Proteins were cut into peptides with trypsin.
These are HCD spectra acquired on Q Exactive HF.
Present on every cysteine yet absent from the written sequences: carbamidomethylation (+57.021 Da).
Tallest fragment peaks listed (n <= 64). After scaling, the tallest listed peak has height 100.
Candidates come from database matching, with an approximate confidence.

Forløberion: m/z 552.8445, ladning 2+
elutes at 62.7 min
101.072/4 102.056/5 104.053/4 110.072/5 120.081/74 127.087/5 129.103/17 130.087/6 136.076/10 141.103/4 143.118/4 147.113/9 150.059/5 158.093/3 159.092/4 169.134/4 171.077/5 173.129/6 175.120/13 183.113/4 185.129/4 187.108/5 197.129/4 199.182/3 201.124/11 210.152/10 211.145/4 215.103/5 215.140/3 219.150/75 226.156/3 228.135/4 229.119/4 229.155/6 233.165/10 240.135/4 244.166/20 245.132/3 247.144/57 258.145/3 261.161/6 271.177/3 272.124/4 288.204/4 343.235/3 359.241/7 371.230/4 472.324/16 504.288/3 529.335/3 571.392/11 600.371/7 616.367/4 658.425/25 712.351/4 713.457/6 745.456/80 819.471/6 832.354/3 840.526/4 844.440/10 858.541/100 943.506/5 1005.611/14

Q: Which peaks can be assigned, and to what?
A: 175.120 [y1] | 288.204 [y2] | 359.241 [y3] | 472.324 [y4] | 571.392 [y5] | 658.425 [y6] | 745.456 [y7] | 858.541 [y8] | 1005.611 [y9] | 247.144 [b2] | 158.093 [y1-NH3] | 271.177 [y2-NH3] | 840.526 [y8-H2O] | 219.150 [a2] | 173.129 [internal-LS-CO] | 183.113 [internal-LS-H2O] | 185.129 [internal-IA] | 187.108 [internal-SV] | 201.124 [internal-LS] | 233.165 [internal-FL-CO] | 261.161 [internal-FL] | 371.230 [internal-SVIA] | 120.081 [F immonium]

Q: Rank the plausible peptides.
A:
#1 VFLSSVIALR, near certain, 99%

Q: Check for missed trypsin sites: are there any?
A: No missed sites.

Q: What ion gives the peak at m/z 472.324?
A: m/z 472.324 is assigned as y4, that is, the last 4 residues (IALR), charge 1+.